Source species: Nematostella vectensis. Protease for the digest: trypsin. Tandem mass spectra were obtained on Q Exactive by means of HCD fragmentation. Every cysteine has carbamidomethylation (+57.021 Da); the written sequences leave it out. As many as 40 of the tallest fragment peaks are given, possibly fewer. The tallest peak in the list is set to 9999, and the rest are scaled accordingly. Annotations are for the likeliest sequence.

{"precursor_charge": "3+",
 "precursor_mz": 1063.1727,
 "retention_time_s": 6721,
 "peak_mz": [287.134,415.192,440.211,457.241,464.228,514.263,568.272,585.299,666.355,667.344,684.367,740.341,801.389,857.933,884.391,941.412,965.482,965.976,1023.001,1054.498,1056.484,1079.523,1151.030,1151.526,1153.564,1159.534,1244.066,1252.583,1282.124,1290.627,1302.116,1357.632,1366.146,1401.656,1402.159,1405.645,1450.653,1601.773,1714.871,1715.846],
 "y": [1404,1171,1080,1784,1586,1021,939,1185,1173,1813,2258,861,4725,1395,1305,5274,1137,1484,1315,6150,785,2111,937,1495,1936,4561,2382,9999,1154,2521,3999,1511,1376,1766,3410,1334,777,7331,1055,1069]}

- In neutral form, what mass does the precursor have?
  Subtract 1.00728 from the m/z and multiply the result by 3: 3186.496 Da.

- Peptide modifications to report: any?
  None to report.

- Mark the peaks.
  y4	464.228
y6	740.341
y8	884.391
y9	941.412
y10	1054.498
y11	1153.564
y12	1290.627
y13	1405.645
y15	1601.773
y15^2+	801.389
y16	1714.871
y16^2+	857.933
y18^2+	965.482
y20^2+	1079.523
y21^2+	1159.534
y22^2+	1252.583
y23^2+	1302.116
y24^2+	1366.146
y25^2+	1401.656
b5	457.241
b6	585.299
b7	684.367
y21-NH3^2+	1151.030
y22-NH3^2+	1244.066
y24-NH3^2+	1357.632
b5-NH3	440.211
b6-NH3	568.272
b7-H2O	666.355
b7-NH3	667.344
int(SQA)	287.134
int(SQAQ)	415.192
y18^2+ M+1	965.976
y21-NH3^2+ M+1	1151.526
y25^2+ M+1	1402.159

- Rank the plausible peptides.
  * GISQAQVWCNNSQLPVDHVLGGSFESAMR: high

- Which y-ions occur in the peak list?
  y4, y6, y8, y9, y10, y11, y12, y13, y15, y16, y18, y20, y21, y22, y23, y24 and y25.

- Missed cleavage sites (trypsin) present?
  Zero missed sites.

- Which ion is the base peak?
  For m/z 1252.583, the assignment is y22^2+: the last 22 residues (WCNNSQLPVDHVLGGSFESAMR), charge 2+.